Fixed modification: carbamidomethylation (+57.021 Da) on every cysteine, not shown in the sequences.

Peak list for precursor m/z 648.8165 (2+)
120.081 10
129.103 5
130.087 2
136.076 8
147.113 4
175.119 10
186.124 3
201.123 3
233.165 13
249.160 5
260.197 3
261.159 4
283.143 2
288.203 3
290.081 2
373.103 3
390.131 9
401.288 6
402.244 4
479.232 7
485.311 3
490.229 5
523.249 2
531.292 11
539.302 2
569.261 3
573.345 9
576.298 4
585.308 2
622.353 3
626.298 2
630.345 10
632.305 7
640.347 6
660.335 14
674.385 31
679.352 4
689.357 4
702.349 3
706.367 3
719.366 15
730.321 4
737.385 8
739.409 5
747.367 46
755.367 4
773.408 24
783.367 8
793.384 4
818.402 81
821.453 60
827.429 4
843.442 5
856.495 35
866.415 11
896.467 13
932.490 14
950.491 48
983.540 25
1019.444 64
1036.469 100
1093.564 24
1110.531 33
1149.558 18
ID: FLW[Dioxidation]ASEEINR
Probability correct: 90%
Elemental formula: C58H85N15O19
Monoisotopic mass: 1295.6146 Da
Mass error: +3.0 ppm
Intensity explained: 44%
Backbone bonds with an ion: 8 of 9
Observed mass: 1295.618 Da
Residues the ladder does not order: I8-N9
Annotated peaks: immonium F = 120.081; y1 = 175.119; a2 = 233.165; b2 = 261.159; y3 = 402.244; b3 = 479.232; internal-LW[Dioxidation]AS = 490.229; y4 = 531.292; y5 = 660.335; y6 = 747.367; y7 = 818.402; y8-NH3 = 1019.444; y8 = 1036.469; y9 = 1149.558

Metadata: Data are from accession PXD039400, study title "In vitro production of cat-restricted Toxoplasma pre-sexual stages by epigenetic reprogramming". Species listed for the study: Homo sapiens and Toxoplasma gondii RH. The sample: strain: RH AP2XII-1 mAID / AP2XI-2 mAID; material: infected human foreskin fibroblast cells; genotype: AP2XII-1 and AP2XI-2 conditional double knockdown (auxin-inducible degron); treatment: indole-3-acetic acid (AP2 depletion); time: 48 h; medium: DMEM with 10% fetal bovine serum. The digest was prepared with trypsin. Instrument = Q Exactive HF.